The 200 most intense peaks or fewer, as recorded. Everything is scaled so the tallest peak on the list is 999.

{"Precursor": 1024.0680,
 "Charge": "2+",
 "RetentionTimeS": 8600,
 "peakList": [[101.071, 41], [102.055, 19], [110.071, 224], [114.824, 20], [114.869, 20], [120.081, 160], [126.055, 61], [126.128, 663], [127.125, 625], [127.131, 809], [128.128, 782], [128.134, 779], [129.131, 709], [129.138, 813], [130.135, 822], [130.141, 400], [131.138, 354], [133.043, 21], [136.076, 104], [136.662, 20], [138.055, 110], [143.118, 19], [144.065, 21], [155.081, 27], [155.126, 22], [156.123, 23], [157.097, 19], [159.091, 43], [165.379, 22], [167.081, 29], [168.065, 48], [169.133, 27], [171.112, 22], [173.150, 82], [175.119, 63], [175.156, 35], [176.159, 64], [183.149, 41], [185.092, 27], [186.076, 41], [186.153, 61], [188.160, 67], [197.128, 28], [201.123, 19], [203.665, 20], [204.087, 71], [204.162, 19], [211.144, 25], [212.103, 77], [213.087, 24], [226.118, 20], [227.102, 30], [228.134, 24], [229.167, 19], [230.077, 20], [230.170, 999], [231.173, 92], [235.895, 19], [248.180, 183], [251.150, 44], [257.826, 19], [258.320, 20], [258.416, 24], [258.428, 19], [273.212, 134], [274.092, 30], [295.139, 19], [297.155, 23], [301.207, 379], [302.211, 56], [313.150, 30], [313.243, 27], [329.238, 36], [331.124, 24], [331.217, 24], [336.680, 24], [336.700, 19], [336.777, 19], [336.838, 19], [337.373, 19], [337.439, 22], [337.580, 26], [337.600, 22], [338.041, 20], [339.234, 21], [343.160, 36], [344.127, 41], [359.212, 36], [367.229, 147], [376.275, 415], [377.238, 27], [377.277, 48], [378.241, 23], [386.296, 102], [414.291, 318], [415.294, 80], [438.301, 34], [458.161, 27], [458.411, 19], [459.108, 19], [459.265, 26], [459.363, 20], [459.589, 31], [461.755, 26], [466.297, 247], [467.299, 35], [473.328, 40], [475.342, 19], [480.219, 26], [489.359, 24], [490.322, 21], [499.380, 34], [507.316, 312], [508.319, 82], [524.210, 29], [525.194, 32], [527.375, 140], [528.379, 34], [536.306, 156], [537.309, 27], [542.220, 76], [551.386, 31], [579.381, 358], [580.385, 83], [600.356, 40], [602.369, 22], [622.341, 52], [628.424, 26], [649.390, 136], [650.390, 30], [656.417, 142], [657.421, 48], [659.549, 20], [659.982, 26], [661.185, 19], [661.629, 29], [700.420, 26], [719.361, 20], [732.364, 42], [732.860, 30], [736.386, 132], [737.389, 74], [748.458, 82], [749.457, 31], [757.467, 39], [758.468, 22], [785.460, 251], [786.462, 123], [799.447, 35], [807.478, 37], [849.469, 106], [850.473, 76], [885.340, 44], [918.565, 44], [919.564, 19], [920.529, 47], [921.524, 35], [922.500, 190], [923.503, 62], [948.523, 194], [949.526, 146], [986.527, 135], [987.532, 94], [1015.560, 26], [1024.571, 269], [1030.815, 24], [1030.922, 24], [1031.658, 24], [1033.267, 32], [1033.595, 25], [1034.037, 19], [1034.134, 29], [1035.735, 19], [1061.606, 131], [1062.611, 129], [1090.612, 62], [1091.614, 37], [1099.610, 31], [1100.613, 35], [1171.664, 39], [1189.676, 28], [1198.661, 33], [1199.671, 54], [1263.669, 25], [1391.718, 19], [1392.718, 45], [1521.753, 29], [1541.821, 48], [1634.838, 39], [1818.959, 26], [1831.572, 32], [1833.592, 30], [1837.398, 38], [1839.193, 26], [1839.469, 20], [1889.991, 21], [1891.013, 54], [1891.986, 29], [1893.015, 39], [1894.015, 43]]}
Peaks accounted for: 376.275 = y1 +K(+229.16); 507.316 = y2 +M; 622.341 = y3 +D; 736.386 = y4 +N; 849.469 = y5 +L; 986.527 = y6 +H; 1099.610 = y7 +L; 1391.718 = y9 +EY; 301.207 = b1 +(+229.16)-A; 414.291 = b2 +I; 527.375 = b3 +I; 656.417 = b4 +E; 785.460 = b5 +E; 948.523 = b6 +Y; 1061.606 = b7 +L; 1198.661 = b8 +H; 719.361 = y4-NH3; 273.212 = a1; 386.296 = a2; 499.380 = a3; 628.424 = a4; 757.467 = a5; 920.529 = a6; 1015.560 = precursor-NH3 2+; 343.160 = internal-LND; 480.219 = internal-HLND; 102.055 = imm E; 110.071 = imm H; 136.076 = imm Y; 230.170 = tag ion; 126.128 = reporter ion; 127.125 = reporter ion; 127.131 = reporter ion; 128.128 = reporter ion; 128.134 = reporter ion; 129.131 = reporter ion; 129.138 = reporter ion; 130.135 = reporter ion; 130.141 = reporter ion; 131.138 = reporter ion; 231.173 = tag ion isotope; 302.211 = b1 isotope; 377.277 = y1 isotope; 415.294 = b2 isotope; 508.319 = y2 isotope; 528.379 = b3 isotope; 657.421 = b4 isotope; 737.389 = y4 isotope; 758.468 = a5 isotope; 786.462 = b5 isotope; 850.473 = y5 isotope; 921.524 = a6 isotope; 949.526 = b6 isotope; 987.532 = y6 isotope; 1062.611 = b7 isotope; 1100.613 = y7 isotope
Leading candidate: (+229.16)-AIIEEYLHLNDMK(+229.16)
Assignment confidence: 99%
Modified residues: a TMT 6/10/11-plex tag on the N-terminus and a TMT 6/10/11-plex tag on K13
Elemental formula: C87[13C]8H153N19[15N]2O26S
Share of listed intensity explained: 67%
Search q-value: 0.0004
Neutral mass: 2046.121 Da
Order not shown by the fragments: none

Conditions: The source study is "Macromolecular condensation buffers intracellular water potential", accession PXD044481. Species: Mus musculus. Sample conditions: material: primary lung fibroblasts; tmt channels: control, hypoosmotic, hyperosmotic, low temperature, high temperature (duplicates) mixed in one run. Proteolytic enzyme: trypsin. MS/MS on Q Exactive, fragmentation by HCD.